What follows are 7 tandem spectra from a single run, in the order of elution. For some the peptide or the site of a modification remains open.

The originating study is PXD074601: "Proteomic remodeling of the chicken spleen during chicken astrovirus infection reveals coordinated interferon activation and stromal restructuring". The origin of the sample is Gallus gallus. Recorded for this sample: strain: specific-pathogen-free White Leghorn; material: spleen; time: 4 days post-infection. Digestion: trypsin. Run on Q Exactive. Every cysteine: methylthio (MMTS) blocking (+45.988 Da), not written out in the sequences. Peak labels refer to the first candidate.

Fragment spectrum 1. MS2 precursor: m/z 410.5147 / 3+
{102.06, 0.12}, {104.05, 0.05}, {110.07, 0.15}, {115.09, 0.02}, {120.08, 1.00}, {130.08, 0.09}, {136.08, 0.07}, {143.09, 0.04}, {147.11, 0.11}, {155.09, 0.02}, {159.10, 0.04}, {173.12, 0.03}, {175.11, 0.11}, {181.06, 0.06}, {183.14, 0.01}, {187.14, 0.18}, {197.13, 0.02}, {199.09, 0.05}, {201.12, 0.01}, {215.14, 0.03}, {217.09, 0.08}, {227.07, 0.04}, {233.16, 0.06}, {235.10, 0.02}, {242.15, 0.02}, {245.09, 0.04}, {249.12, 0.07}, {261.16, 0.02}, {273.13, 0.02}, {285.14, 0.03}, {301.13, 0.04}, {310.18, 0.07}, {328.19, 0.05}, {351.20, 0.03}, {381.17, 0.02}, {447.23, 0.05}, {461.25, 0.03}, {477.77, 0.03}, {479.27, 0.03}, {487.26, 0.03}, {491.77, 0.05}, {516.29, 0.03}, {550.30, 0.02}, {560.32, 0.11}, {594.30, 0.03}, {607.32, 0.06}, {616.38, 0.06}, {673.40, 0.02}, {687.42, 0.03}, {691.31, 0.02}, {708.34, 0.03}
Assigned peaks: 102.06 [imm(E)], 110.07 [imm(H)], 120.08 [imm(F)], 136.08 [imm(Y)], 147.11 [y1], 249.12 [a2], 273.13 [HY-CO internal], 285.14 [FH internal], 301.13 [HY internal], 310.18 [y2], 447.23 [y3], 594.30 [y4], 691.31 [y5-NH3], 708.34 [y5]
Top hit: FEDENFHYK with an M+1 precursor (prob. 75%)

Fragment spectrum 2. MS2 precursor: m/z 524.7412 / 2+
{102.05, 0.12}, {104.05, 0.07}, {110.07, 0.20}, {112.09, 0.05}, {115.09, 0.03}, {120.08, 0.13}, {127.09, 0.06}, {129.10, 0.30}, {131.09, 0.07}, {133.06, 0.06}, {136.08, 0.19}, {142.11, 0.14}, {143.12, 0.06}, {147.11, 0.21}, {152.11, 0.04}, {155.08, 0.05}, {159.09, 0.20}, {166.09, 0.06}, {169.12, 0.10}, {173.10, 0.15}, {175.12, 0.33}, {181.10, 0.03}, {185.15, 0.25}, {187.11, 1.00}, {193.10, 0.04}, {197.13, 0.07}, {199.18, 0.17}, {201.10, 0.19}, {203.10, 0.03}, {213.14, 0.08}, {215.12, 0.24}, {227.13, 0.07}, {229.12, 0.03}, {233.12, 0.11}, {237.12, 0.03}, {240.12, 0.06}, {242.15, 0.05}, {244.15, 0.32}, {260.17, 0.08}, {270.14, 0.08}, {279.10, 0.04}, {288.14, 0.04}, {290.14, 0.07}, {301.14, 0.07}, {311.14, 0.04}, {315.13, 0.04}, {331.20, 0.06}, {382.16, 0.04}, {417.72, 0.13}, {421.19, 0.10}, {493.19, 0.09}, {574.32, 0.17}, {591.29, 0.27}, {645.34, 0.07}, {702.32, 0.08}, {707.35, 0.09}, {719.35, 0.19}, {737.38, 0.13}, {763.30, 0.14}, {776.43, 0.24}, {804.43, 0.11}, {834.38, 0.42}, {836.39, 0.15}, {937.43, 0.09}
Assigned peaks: 104.05 [imm(M)], 112.09 [imm(R-NH3)], 175.12 [y1], 421.19 [y3], 591.29 [y5], 702.32 [y6-NH3], 719.35 [y6], 834.38 [y7]
Top hit: DVDQGLMDR (prob. 90%)
Error: +2.2 ppm

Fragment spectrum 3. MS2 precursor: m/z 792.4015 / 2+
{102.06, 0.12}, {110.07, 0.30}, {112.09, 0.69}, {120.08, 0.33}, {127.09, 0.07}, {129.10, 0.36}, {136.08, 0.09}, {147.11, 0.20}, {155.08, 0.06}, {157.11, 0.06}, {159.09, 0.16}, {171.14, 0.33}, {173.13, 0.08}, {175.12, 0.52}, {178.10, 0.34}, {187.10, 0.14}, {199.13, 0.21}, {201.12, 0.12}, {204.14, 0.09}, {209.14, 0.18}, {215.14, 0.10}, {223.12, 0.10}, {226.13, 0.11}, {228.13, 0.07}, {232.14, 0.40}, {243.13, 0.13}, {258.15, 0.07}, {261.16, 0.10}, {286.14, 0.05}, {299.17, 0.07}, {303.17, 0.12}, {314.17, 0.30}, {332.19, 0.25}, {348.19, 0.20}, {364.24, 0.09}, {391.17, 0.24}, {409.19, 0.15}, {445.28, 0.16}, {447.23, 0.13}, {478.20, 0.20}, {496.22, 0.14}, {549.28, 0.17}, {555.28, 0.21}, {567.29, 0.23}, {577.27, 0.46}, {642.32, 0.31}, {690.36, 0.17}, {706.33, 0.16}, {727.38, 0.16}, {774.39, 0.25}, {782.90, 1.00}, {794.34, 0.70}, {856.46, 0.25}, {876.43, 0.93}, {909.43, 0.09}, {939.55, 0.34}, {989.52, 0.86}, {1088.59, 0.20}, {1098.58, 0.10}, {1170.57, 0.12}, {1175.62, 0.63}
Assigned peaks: nothing assigned
Top hit: none found

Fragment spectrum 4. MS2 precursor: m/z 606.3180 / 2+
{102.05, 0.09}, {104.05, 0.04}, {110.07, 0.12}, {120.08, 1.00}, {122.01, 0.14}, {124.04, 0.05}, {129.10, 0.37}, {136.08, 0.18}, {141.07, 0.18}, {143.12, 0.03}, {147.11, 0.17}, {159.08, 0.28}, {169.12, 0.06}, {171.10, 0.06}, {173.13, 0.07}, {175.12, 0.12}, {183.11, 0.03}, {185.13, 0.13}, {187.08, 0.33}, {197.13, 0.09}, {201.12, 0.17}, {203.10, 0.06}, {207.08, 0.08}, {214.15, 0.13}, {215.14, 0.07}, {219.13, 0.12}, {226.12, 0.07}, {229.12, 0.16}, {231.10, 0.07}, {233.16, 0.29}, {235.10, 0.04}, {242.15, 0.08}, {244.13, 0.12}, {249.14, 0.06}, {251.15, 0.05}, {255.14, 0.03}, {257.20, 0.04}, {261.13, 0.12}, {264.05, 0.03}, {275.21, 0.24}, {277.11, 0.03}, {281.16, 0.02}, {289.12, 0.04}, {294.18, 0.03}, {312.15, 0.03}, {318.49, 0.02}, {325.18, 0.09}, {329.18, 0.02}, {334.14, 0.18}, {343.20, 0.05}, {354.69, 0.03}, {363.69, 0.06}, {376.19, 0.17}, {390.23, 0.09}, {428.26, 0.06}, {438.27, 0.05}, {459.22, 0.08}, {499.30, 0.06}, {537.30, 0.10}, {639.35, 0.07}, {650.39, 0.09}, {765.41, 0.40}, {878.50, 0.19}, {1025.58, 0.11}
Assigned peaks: nothing assigned
Top hit: unassigned

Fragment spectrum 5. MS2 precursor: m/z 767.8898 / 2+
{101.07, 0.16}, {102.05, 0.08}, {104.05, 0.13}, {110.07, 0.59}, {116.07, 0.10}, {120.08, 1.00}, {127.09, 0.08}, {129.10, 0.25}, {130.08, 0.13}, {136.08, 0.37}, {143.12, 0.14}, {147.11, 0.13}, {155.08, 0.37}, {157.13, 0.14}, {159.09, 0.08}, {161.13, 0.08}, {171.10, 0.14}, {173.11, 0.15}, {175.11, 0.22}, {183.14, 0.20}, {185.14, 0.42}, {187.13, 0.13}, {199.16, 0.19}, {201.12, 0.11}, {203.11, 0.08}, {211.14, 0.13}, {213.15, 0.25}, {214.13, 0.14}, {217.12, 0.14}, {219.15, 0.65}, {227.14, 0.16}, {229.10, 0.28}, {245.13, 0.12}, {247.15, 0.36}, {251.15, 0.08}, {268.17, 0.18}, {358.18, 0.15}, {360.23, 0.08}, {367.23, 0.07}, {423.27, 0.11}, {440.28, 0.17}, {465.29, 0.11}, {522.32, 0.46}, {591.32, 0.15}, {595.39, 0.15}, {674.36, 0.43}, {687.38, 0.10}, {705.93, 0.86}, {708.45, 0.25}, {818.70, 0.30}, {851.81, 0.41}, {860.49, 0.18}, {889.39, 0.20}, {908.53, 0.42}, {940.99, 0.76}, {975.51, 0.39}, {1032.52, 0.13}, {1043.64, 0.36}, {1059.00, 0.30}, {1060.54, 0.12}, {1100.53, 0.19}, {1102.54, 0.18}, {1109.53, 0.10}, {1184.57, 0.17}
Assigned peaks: nothing assigned
Top hit: none found

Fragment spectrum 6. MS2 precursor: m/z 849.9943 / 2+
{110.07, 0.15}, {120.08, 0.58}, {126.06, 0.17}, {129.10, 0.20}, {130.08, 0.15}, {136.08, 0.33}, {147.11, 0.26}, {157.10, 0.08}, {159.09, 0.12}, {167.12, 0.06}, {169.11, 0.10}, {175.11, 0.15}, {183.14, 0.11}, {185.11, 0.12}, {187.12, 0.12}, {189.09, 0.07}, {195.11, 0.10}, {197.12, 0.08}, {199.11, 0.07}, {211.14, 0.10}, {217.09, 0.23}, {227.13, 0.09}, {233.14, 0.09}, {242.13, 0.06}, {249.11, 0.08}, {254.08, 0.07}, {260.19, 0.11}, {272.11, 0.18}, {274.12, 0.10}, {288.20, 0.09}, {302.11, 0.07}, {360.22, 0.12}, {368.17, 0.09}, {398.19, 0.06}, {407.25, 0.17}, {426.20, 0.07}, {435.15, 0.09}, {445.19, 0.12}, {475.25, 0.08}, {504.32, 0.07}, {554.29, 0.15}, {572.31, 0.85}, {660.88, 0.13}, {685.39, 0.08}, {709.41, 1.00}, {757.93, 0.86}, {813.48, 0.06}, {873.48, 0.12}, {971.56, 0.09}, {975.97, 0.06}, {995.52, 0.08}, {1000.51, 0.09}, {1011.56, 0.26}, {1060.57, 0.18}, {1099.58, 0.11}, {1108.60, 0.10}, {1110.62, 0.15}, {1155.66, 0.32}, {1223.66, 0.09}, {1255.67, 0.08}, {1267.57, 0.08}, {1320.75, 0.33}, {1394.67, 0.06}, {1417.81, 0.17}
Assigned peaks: 120.08 [imm(F)], 136.08 [imm(Y)], 147.11 [y1], 167.12 [b2-H2O], 260.19 [y2], 504.32 [PPPLV internal], 660.88 [y12++], 709.41 [y13++], 757.93 [y14++], 1011.56 [y9], 1110.62 [y10], 1320.75 [y12], 1417.81 [y13]
Top hit: IAPPPLVSSGPYLFIK (prob. 90%)
Error: -0.9 ppm; Source protein: Neuropilin-1 (NRP1, P79795)

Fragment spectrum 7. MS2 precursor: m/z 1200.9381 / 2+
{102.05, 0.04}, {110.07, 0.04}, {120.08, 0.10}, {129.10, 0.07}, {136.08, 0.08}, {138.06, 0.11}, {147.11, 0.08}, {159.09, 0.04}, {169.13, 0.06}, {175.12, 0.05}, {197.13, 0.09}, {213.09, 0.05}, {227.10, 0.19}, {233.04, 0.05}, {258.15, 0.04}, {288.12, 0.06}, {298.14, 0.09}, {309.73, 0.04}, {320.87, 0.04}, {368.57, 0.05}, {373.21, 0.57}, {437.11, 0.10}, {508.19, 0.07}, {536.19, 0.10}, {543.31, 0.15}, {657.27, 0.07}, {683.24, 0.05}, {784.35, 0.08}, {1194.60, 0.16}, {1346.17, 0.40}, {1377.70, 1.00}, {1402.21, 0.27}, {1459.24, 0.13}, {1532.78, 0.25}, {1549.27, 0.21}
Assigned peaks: nothing assigned
Top hit: none found